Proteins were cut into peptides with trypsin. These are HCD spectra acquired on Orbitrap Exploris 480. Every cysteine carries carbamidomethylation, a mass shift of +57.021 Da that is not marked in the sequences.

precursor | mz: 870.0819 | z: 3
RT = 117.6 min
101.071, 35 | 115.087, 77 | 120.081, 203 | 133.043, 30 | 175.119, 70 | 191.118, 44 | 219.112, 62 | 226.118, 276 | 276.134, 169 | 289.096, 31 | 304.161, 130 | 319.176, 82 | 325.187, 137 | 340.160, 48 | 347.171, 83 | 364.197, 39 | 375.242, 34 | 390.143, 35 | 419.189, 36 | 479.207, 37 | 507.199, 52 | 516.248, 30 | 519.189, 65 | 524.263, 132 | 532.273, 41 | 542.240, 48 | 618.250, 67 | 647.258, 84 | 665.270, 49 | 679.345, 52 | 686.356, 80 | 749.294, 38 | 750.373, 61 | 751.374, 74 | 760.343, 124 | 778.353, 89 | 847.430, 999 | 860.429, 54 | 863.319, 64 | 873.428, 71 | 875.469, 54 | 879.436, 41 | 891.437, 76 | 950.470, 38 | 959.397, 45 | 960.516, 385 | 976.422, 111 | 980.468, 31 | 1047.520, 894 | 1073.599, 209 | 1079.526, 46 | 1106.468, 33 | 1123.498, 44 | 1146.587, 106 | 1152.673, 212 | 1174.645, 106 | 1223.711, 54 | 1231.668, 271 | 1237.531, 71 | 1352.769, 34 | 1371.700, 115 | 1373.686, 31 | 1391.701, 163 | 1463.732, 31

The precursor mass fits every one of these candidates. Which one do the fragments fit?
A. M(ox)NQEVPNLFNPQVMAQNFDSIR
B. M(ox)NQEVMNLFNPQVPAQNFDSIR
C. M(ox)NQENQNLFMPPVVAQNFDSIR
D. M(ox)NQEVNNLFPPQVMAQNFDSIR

Select B (M(ox)NQEVMNLFNPQVPAQNFDSIR).

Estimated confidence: near certain
What each peak is: 1047.520 = y9, 120.081 = Imm-F, 325.187 = internal PQV, 524.263 = y9 2+, 1371.700 = y12, 976.422 = b8, 1146.587 = y10, 686.356 = y12 2+, 751.374 = y6, 1237.531 = b10, 175.119 = y1, 618.250 = b5, 519.189 = b4, 340.160 = internal NPQ, 959.397 = b8-NH3, 1123.498 = b9, 879.436 = y7, 950.470 = y8, 749.294 = b6, 101.071 = Imm-Q, 390.143 = b3, 1106.468 = b9-NH3
Probably mixed in: FAGACGTIIPAFLDER, charge 2, m/z 869.44; its peaks: 219.112 = b2, 276.134 = b3, 304.161 = y2, 347.171 = b4, 419.189 = y3, 507.199 = b5, 532.273 = y4, 665.270 = b7, 679.345 = y5, 750.373 = y6, 778.353 = b8, 847.430 = y7, 891.437 = b9, 960.516 = y8, 1073.599 = y9, 1174.645 = y10, 1231.668 = y11, 1391.701 = y12